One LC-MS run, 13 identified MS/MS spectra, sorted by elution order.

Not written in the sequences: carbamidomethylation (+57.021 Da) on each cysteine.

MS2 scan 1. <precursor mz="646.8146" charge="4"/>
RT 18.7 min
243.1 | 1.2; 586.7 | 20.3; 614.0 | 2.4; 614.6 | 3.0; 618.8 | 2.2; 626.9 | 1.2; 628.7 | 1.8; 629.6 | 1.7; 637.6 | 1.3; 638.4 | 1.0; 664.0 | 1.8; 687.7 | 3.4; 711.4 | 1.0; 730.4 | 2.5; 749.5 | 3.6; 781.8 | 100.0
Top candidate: GGQPGGAAAGGAGHTEGQAVGGAGLAAHGSR
Confidence: 90%
Chemical formula: C104H166N40O38
Bond coverage: 3 of 30
Measured neutral mass: 2583.229 Da
Fragment ions: y28+++ at 781.8 | y24+++ at 687.7 | y26+++ at 730.4

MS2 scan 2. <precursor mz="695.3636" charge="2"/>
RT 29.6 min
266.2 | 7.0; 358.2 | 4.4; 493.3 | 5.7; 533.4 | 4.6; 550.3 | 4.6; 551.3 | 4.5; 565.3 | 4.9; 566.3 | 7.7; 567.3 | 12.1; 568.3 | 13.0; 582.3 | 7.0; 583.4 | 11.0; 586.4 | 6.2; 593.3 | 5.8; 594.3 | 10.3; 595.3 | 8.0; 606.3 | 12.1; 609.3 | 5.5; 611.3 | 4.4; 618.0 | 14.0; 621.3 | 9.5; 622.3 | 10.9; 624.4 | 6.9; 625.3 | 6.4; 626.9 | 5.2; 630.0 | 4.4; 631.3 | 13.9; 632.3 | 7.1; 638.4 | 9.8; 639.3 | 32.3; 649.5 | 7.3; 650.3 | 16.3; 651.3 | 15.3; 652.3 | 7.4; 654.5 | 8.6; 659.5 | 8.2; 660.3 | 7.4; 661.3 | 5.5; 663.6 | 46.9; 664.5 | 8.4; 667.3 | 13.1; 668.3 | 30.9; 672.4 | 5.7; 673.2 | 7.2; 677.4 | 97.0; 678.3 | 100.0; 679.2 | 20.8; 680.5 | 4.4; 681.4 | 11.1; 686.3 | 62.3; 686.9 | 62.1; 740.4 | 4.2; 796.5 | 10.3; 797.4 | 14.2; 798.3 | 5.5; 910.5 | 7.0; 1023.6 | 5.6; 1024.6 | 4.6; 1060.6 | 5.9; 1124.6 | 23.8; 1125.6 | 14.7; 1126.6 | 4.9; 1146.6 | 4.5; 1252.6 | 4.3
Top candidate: HQTLLFSATM[+15.9949]PK
Confidence: 99%
Chemical formula: C62H100N16O18S
Bond coverage: 8 of 11
Measured neutral mass: 1388.713 Da
Fragment ions: p-H2O++ at 686.3 | y10 at 1124.6 | y6 at 650.3 | y10 M+1 at 1125.6 | y7 at 797.4 | y11-H2O++ at 618.0 | b11++ at 622.3 | y8 at 910.5 | b2 at 266.2 | b5 at 593.3 | y9 at 1023.6 | y7 M+1 at 798.3 | y11++ at 626.9 | a5 at 565.3 | b10 at 1146.6 | y11 at 1252.6 | b6 at 740.4

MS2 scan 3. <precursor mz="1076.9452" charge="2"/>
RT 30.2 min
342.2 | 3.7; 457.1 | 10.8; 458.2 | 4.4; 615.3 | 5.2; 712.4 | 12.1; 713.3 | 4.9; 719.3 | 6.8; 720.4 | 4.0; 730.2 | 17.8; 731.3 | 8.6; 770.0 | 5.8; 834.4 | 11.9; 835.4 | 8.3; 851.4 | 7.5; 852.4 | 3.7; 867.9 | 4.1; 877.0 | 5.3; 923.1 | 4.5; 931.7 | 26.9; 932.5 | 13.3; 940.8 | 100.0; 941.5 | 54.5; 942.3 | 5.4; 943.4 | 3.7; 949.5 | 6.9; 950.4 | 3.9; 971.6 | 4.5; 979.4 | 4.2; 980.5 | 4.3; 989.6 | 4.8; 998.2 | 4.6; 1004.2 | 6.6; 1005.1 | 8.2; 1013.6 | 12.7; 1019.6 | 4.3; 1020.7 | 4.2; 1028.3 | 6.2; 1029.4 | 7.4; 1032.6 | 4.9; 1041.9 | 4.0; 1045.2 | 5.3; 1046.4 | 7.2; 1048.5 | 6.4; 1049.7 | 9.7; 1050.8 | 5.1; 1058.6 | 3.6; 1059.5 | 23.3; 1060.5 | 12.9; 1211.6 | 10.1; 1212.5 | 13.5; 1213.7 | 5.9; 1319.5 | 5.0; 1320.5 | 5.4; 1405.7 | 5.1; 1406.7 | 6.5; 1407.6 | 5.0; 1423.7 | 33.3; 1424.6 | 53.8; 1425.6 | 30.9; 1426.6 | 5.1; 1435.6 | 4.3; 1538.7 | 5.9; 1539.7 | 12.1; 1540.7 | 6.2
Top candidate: GTDPEDDPDYVDDKFCHK
Confidence: 99%
Chemical formula: C91H129N23O36S
Bond coverage: 8 of 17
Measured neutral mass: 2151.876 Da
Fragment ions: y15++ at 940.8 | y11 at 1423.7 | b7 at 730.2 | y11++ at 712.4 | y6 at 834.4 | y9 at 1211.6 | b7 M+1 at 731.3 | y7 at 949.5 | y5 at 719.3 | y8 at 1048.5 | y12 at 1538.7 | b9 at 942.3 | b6 at 615.3 | y11-H2O at 1405.7 | b12 at 1319.5 | y5 M+1 at 720.4 | y7 M+1 at 950.4 | b9 M+1 at 943.4

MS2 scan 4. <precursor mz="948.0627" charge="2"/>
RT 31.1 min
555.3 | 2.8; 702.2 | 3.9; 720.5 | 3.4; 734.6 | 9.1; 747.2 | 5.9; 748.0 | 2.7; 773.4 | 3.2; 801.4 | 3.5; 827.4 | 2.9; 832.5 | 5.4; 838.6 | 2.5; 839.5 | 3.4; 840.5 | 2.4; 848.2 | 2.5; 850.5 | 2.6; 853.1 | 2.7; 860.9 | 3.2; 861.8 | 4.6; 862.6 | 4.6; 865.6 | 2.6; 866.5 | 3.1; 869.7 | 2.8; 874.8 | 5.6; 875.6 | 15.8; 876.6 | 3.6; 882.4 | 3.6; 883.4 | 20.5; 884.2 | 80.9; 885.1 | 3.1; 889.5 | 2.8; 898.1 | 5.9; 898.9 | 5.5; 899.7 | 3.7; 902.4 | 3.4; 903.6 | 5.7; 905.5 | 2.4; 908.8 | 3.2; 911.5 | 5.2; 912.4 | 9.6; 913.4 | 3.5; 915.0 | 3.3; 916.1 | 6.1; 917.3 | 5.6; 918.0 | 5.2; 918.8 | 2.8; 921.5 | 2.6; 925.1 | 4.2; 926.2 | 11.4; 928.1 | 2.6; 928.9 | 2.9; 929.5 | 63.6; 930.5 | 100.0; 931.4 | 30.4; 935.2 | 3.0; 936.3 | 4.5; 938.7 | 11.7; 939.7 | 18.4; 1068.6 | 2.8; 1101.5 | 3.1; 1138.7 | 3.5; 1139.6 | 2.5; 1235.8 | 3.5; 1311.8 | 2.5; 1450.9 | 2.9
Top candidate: RVQTQLTQLTAARPLAK
Confidence: 90%
Chemical formula: C82H147N27O24
Bond coverage: 2 of 16
Measured neutral mass: 1894.111 Da
Fragment ions: b13++ at 734.6 | b13-NH3 at 1450.9 | b12 at 1311.8

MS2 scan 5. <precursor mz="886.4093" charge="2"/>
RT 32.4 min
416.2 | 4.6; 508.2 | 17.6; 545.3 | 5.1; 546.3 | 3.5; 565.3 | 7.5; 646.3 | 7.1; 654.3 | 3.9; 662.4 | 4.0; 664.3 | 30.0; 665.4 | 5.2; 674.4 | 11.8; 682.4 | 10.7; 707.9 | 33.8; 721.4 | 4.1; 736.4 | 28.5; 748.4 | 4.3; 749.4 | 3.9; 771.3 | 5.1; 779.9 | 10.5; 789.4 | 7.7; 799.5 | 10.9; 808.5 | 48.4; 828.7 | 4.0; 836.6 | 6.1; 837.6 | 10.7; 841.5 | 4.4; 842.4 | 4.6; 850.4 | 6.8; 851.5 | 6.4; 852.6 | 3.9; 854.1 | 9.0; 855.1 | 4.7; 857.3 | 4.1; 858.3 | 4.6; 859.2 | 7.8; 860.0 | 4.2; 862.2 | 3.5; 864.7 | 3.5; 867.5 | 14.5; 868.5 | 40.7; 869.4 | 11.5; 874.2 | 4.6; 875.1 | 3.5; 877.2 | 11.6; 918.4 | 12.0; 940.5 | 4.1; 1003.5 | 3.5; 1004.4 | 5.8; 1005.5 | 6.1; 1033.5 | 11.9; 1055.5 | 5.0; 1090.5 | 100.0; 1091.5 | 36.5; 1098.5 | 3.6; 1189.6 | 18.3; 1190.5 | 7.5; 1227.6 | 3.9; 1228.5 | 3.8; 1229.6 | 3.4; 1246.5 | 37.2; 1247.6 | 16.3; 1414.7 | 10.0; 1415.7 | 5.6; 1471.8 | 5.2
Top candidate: GVGSGPAGVGDEDEELQR
Confidence: 99%
Chemical formula: C71H114N22O31
Bond coverage: 13 of 17
Measured neutral mass: 1770.804 Da
Fragment ions: y9 at 1090.5 | y16++ at 808.5 | y11 at 1246.5 | y9 M+1 at 1091.5 | y13++ at 707.9 | b9-H2O at 664.3 | y14++ at 736.4 | y10 at 1189.6 | b7-H2O at 508.2 | y11 M+1 at 1247.6 | y7 at 918.4 | y8 at 1033.5 | y5 at 674.4 | p-H2O++ at 877.2 | y16-H2O++ at 799.5 | b9 at 682.4 | y15++ at 779.9 | y13 at 1414.7 | y6 at 789.4 | y10 M+1 at 1190.5 | b8-H2O at 565.3 | y13 M+1 at 1415.7 | y14 at 1471.8 | b9-H2O M+1 at 665.4 | y4 at 545.3 | y3 at 416.2 | b10-H2O at 721.4 | b14 at 1227.6 | a9 at 654.3 | b13 at 1098.5

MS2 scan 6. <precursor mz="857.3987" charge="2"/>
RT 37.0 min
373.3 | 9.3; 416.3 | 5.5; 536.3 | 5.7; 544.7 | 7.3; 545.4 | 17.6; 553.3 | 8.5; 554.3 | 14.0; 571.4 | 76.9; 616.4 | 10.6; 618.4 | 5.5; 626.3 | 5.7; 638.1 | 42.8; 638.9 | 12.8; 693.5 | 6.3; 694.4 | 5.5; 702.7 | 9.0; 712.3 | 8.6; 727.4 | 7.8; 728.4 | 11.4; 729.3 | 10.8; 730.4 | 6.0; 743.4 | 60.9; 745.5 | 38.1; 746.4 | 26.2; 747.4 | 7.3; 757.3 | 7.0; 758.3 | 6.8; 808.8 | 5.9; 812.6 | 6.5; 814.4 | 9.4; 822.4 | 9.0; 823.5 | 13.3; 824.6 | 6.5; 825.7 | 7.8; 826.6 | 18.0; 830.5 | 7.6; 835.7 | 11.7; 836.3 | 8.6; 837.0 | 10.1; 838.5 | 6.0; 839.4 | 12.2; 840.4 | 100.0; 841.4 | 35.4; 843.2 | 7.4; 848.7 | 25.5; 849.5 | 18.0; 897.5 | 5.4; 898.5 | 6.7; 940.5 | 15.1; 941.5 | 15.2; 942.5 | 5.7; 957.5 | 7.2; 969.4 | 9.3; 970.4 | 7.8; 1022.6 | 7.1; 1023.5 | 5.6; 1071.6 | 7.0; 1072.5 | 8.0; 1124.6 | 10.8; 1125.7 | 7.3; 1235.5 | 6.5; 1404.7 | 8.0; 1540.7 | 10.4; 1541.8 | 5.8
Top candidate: YFEGEMPDEATIRR
Confidence: 99%
Chemical formula: C74H112N20O25S
Bond coverage: 7 of 13
Measured neutral mass: 1712.783 Da
Fragment ions: y11++ at 638.1 | y6 at 745.5 | p-H2O++ at 848.7 | y4 at 545.4 | y8-NH3 at 940.5 | y6-NH3 at 728.4 | y5 at 616.4 | b8 at 969.4 | y12++ at 702.7 | b7-H2O at 836.3 | y6-H2O at 727.4 | y8 at 957.5 | b6 at 757.3 | y9-NH3 at 1071.6 | b5 at 626.3

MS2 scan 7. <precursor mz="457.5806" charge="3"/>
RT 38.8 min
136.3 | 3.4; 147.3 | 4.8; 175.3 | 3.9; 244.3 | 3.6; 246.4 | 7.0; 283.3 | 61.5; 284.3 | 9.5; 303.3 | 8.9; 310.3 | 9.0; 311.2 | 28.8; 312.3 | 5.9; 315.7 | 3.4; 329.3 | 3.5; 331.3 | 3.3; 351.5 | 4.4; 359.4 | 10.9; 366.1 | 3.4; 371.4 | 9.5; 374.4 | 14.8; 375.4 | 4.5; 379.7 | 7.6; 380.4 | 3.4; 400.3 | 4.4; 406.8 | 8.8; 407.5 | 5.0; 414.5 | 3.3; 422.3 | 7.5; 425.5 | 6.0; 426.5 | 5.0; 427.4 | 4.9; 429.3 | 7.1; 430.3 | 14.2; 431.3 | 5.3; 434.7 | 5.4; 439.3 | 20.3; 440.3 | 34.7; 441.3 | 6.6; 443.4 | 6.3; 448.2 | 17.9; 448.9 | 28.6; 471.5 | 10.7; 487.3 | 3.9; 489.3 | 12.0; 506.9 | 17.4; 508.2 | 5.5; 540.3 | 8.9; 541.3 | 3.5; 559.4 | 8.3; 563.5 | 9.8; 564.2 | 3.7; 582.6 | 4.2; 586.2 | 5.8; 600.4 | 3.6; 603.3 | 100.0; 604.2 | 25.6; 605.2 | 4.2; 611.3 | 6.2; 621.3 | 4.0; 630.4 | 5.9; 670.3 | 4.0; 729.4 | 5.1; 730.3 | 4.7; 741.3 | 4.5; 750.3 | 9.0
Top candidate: KSPEEVAAEALAR
Confidence: 99%
Chemical formula: C58H99N17O21
Bond coverage: 6 of 12
Measured neutral mass: 1369.720 Da
Fragment ions: b10++ at 506.9 | y4 at 430.3 | y3 at 359.4 | b9++ at 471.5 | b11++ at 563.5 | b7++ at 371.4 | b8++ at 406.8 | y5 at 559.4 | y6 at 630.4 | y4 M+1 at 431.3 | b7 at 741.3 | b6 at 670.3 | y6++ at 315.7

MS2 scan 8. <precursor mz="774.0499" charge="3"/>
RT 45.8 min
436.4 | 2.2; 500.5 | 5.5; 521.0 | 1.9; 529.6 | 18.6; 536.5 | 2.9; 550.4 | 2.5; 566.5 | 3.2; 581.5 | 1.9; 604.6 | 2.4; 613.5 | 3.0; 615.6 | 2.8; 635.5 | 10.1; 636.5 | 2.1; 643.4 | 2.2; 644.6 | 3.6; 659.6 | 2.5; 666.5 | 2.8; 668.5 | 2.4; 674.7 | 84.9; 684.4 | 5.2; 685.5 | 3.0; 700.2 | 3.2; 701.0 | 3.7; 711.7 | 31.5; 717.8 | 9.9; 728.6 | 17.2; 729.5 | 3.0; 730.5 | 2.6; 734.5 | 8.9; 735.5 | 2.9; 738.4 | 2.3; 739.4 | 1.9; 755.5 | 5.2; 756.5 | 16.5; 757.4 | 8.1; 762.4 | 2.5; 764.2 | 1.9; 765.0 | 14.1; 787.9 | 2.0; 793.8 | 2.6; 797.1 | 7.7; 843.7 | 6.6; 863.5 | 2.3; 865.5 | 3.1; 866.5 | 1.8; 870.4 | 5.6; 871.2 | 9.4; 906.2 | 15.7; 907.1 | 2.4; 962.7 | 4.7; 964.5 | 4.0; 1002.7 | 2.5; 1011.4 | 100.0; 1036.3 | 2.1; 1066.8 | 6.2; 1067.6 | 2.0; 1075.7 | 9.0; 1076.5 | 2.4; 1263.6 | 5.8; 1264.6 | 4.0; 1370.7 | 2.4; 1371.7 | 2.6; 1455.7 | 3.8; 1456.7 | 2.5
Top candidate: GLEPIAFHPEGDWHVVSSGGTK
Confidence: 99%
Chemical formula: C105H154N28O32
Bond coverage: 12 of 21
Measured neutral mass: 2319.128 Da
Fragment ions: y19++ at 1011.4 | y19+++ at 674.7 | y20-H2O+++ at 711.7 | y10++ at 529.6 | b7 or y14++ at 728.6 | y17++ at 906.2 | y7 at 635.5 | y20+++ at 717.8 | y20++ at 1075.7 | y8 at 734.5 | y15++ at 797.1 | b15++ at 843.7 | b12 at 1263.6 | b12 M+1 at 1264.6 | y14 at 1455.7 | b8 at 865.5 | y6 at 536.5 | y8 M+1 at 735.5 | y12++ at 615.6 | y14 M+1 at 1456.7 | y9++ at 436.4 | y7 M+1 at 636.5 | b6 at 581.5 | b8 M+1 at 866.5

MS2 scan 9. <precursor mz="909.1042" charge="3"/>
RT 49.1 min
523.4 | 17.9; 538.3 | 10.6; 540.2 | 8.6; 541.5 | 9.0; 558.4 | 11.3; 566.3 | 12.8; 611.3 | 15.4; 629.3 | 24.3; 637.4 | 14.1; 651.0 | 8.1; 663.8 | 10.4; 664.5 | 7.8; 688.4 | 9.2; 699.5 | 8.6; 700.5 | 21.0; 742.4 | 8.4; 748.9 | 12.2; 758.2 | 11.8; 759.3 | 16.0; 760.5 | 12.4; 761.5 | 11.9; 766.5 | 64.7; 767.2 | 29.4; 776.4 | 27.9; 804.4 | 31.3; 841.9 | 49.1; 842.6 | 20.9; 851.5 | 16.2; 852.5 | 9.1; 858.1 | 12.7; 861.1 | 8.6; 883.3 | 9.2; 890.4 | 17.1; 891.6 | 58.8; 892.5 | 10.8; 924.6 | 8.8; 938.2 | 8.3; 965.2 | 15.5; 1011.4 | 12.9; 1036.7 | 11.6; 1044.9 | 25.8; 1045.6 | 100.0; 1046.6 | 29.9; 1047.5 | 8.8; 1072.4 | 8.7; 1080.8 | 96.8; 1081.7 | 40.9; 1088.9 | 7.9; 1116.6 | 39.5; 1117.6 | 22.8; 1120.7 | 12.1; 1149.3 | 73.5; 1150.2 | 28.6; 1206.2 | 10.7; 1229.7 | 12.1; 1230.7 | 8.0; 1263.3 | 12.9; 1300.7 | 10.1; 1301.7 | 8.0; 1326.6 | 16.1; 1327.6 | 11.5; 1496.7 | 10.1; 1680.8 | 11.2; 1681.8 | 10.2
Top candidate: SDILHACDVAEDVAIAHGYNNIATR
Confidence: 99%
Chemical formula: C115H181N35O40S
Bond coverage: 15 of 24
Measured neutral mass: 2724.291 Da
Fragment ions: y9 at 1045.6 | y20++ at 1080.8 | y21++ at 1149.3 | y21+++ at 766.5 | y23+++ at 841.9 | y10 at 1116.6 | y22+++ at 804.4 | y9 M+1 at 1046.6 | y19++ at 1044.9 | y10 M+1 at 1117.6 | y13++ at 700.5 | y9++ at 523.4 | y8-H2O at 890.4 | y7 at 851.5 | b12 at 1326.6 | y18++ at 965.2 | b6 at 637.4 | b9 at 1011.4 | b5 at 566.3 | y16++ at 858.1 | b14++ or y14-H2O++ at 748.9 | y11 at 1229.7 | y14++ at 758.2 | b12 M+1 at 1327.6 | b16 at 1680.8 | a5 at 538.3 | b12++ at 663.8 | b16 M+1 at 1681.8 | b14 at 1496.7 | y12 at 1300.7 | y6 at 688.4 | y7 M+1 at 852.5 | b18++ at 938.2 | y12++ at 651.0 | y11 M+1 at 1230.7 | y12 M+1 at 1301.7

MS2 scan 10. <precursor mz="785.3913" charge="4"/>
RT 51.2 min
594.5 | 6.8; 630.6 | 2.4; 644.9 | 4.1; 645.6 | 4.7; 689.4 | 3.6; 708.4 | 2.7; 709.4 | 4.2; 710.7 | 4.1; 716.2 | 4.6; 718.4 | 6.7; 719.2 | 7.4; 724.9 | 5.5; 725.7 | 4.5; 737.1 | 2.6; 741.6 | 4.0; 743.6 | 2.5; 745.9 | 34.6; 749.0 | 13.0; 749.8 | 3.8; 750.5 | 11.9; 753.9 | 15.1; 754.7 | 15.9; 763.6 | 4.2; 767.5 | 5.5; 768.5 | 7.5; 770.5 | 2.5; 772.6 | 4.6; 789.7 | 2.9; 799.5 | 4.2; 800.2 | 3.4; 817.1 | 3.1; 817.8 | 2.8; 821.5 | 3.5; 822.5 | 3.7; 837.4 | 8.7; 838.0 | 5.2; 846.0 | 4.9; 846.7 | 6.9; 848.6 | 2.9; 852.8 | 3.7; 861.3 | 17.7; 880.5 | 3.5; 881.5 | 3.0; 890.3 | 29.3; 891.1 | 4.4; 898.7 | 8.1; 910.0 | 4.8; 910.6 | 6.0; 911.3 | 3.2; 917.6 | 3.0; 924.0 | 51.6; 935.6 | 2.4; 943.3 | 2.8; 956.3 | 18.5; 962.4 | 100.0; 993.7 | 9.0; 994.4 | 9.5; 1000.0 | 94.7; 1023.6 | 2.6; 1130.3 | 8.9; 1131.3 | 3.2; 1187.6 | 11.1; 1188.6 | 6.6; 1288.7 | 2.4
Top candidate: AALDTSALHPAGSGAGALAAFTPLTNYADEHK
Confidence: 90%
Chemical formula: C138H212N38O46
Bond coverage: 5 of 31
Measured neutral mass: 3137.536 Da
Fragment ions: y13++ or y23+++ at 753.9 | y10 at 1187.6 | y30-H2O+++ at 993.7 | y23++ at 1130.3 | y25+++ at 837.4 | y10 M+1 at 1188.6 | y17++ at 910.0 | b9 at 880.5 | y11 at 1288.7

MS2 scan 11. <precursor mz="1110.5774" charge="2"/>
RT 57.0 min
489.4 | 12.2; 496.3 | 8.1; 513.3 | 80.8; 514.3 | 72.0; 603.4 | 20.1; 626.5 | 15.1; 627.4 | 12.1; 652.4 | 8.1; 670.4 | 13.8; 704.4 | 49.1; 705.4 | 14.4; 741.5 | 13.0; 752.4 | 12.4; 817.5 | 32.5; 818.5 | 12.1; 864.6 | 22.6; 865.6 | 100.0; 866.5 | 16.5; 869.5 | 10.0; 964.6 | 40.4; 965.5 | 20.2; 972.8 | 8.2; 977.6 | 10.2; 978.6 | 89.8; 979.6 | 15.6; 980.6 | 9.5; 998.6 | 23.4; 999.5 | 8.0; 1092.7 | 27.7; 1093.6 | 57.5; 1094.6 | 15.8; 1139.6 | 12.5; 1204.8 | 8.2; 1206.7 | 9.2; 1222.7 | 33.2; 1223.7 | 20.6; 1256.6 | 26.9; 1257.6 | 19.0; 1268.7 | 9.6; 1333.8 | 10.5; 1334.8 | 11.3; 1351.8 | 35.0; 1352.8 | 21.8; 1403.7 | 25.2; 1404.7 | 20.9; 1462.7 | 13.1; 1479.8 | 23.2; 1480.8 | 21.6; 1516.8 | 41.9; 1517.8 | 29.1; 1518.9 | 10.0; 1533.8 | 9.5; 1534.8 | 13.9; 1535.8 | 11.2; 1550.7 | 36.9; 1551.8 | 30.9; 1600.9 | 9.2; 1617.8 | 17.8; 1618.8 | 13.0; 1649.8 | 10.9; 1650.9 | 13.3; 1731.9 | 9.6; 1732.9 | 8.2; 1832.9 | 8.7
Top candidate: AVLASEVAQEEEFLTNTLQK
Confidence: 99%
Chemical formula: C97H158N24O35
Bond coverage: 12 of 19
Measured neutral mass: 2219.140 Da
Fragment ions: y9 at 1093.6 | y6 at 704.4 | b14 at 1516.8 | y8 at 964.6 | y13 at 1550.7 | y11 at 1351.8 | y10 at 1222.7 | y7 at 817.5 | y13 M+1 at 1551.8 | b14 M+1 at 1517.8 | b12 at 1256.6 | b13 at 1403.7 | b10 at 998.6 | y12 at 1479.8 | y11 M+1 at 1352.8 | y12 M+1 at 1480.8 | b13 M+1 at 1404.7 | y10 M+1 at 1223.7 | y8 M+1 at 965.5 | y5 at 603.4 | b12 M+1 at 1257.6 | b15 at 1617.8 | y9 M+1 at 1094.6 | y6 M+1 at 705.4 | b7 at 670.4 | y14 M+1 at 1650.9 | y12-NH3 at 1462.7 | b15 M+1 at 1618.8 | b8 at 741.5 | y4 at 489.4 | y7 M+1 at 818.5 | y14 at 1649.8 | b9 at 869.5 | b16 at 1731.9 | y13-NH3 at 1533.8 | b15-NH3 at 1600.9 | b17 at 1832.9 | b16 M+1 at 1732.9 | b7-H2O at 652.4 | b10 M+1 at 999.5

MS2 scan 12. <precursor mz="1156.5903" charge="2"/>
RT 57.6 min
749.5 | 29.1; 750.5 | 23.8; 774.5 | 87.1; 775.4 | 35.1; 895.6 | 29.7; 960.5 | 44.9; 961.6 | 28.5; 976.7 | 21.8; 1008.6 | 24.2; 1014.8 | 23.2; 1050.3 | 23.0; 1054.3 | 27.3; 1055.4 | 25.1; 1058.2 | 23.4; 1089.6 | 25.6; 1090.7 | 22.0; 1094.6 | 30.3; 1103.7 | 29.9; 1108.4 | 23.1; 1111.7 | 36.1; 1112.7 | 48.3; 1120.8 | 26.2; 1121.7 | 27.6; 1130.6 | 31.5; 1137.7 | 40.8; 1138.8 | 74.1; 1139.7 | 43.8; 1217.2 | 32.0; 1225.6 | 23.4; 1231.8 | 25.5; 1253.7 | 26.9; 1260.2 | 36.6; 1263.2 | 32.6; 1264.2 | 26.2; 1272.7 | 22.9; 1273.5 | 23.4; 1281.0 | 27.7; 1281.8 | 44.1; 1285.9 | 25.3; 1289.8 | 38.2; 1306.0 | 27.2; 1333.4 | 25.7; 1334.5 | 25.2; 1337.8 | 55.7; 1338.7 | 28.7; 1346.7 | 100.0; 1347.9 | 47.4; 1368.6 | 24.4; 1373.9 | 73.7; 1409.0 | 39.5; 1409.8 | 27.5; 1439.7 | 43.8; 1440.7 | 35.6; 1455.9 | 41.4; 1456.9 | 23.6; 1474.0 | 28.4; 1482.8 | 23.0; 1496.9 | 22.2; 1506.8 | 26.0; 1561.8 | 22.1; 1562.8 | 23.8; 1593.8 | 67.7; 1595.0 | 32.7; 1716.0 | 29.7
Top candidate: GLNAYSISCGPALLYNNIFPK
Confidence: 90%
Chemical formula: C106H162N26O30S
Bond coverage: 8 of 20
Measured neutral mass: 2311.166 Da
Fragment ions: y12 at 1346.7 | y14 at 1593.8 | y12 M+1 at 1347.9 | y11 at 1289.8 | y14 M+1 at 1595.0 | y9-H2O at 1103.7 | y7 at 895.6 | y9 at 1121.7 | y13 at 1506.8 | y8 at 1008.6 | b15-H2O at 1562.8 | y18++ at 1014.8 | y11-NH3 at 1272.7

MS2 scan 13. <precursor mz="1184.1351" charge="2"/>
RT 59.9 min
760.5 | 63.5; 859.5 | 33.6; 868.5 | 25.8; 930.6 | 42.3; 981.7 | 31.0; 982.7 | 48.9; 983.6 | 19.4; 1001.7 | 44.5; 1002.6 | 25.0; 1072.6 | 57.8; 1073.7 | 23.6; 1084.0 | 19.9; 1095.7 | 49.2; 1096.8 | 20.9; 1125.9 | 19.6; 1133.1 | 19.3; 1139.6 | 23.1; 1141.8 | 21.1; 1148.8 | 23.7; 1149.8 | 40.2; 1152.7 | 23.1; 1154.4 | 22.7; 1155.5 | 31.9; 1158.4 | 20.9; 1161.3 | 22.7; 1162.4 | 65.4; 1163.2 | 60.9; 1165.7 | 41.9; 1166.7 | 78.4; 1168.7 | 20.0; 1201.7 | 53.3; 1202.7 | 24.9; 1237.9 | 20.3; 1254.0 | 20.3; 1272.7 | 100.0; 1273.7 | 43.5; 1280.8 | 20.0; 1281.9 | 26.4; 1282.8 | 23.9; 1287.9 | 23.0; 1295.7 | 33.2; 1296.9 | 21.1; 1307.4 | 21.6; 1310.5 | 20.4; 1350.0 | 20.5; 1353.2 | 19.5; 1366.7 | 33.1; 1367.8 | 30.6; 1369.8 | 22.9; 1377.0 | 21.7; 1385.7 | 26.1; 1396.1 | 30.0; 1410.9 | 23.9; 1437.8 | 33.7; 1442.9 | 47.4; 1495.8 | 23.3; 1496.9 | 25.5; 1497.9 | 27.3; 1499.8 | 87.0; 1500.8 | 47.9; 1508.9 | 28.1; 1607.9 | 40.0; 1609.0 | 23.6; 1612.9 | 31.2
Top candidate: LELAAEQLGGLAEAAAVAEATAAAR
Confidence: 90%
Chemical formula: C101H171N29O36
Bond coverage: 11 of 24
Measured neutral mass: 2366.256 Da
Fragment ions: y14 at 1272.7 | y17 at 1499.8 | b12 at 1166.7 | y8 at 760.5 | y12 at 1072.6 | y13 at 1201.7 | b11 at 1095.7 | b10 at 982.7 | y17 M+1 at 1500.8 | y16 at 1442.9 | y11 at 1001.7 | y14 M+1 at 1273.7 | y10 at 930.6 | b17 at 1607.9 | b15 at 1437.8 | y9 at 859.5 | b13 at 1295.7 | b14 at 1366.7 | y18 at 1612.9 | b14 M+1 at 1367.8 | b16 at 1508.9 | y15 at 1385.7 | b8 at 868.5 | y11 M+1 at 1002.6 | y13 M+1 at 1202.7 | b17 M+1 at 1609.0 | y12 M+1 at 1073.7 | b13 M+1 at 1296.9 | b11 M+1 at 1096.8 | b10 M+1 at 983.6

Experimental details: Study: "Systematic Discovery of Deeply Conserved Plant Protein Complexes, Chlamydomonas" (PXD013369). Source species: Chlamydomonas reinhardtii. The peptides come from proteins digested with trypsin. Precursor fragmentation: CID. Fragment tolerance: 0.5 m/z.